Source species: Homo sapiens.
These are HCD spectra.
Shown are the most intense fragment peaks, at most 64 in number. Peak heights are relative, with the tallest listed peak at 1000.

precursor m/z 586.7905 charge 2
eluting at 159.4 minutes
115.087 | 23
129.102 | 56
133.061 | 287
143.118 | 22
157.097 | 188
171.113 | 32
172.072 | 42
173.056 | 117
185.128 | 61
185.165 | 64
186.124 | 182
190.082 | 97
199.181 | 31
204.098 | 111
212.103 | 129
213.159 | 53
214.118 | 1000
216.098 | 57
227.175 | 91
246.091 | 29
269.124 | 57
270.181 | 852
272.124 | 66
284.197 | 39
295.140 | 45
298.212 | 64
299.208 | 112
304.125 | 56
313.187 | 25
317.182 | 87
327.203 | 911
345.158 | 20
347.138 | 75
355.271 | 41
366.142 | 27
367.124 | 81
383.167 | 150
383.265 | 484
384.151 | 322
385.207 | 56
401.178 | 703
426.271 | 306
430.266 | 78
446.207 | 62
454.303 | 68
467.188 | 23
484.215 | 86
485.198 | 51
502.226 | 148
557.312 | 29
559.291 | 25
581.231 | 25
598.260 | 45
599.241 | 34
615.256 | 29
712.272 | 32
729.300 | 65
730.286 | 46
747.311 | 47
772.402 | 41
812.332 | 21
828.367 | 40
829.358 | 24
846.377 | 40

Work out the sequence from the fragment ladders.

The precursor has m/z 586.7905 and charge 2+, which gives a neutral mass of 1171.566 Da.

The y ladder begins at 19.018 (water plus a proton) and is read from the C-terminus:
y1 133.061: +114.043 = N
y2 190.082: +57.021 = G
y3 304.125: +114.043 = N
y4 401.178: +97.053 = P
y5 502.226: +101.048 = T
y7 747.311: +245.085 = possibly M + N (order not shown)
y8 846.377: +99.066 = V
The last y ion falls 326.20 short of MH+, which corresponds to an unresolved gap

Series: b; read from: N-terminus; start: a proton (1.007):
b2 214.118: +213.111 = possibly G + R, or N + V (order not shown)
b3 327.203: +113.085 = L/I
b4 426.271: +99.068 = V
b5 557.312: +131.041 = M
b7 772.402: +215.090 = possibly N + T, or Q + S (order not shown)

From b 557.312, y 502.226 and the neutral mass: 114.04 = N

That gives {213.111}LVMNTPNGN; these steps do not settle the rest. Read L as L or I.

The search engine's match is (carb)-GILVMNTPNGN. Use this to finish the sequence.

- (carb)-GI: calculated 213.111, observed 213.111
The whole peptide comes to 1171.566 Da, against 1171.566 measured.

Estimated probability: 0.99
Ion assignments: y1 +N = 133.061 | y2 +G = 190.082 | y3 +N = 304.125 | y4 +P = 401.178 | y5 +T = 502.226 | y7 +MN = 747.311 | y8 +V = 846.377 | b2 +(carb)-GI = 214.118 | b3 +L = 327.203 | b4 +V = 426.271 | b5 +M = 557.312 | b7 +NT = 772.402 | y2-H2O = 172.072 | y2-NH3 = 173.056 | y4-H2O = 383.167 | y4-NH3 = 384.151 | y5-H2O = 484.215 | y5-NH3 = 485.198 | y6-H2O = 598.260 | y6-NH3 = 599.241 | y7-H2O = 729.300 | y7-NH3 = 730.286 | y8-H2O = 828.367 | y8-NH3 = 829.358 | a2 = 186.124 | a3 = 299.208 | int LV-CO = 185.165 | int IL-CO = 199.181 | int PN = 212.103 | int LV = 213.159 | int NT = 216.098 | int IL = 227.175 | int MN = 246.091 | int PNG = 269.124 | int VMN = 345.158 | int MNT = 347.138 | int VMNT = 446.207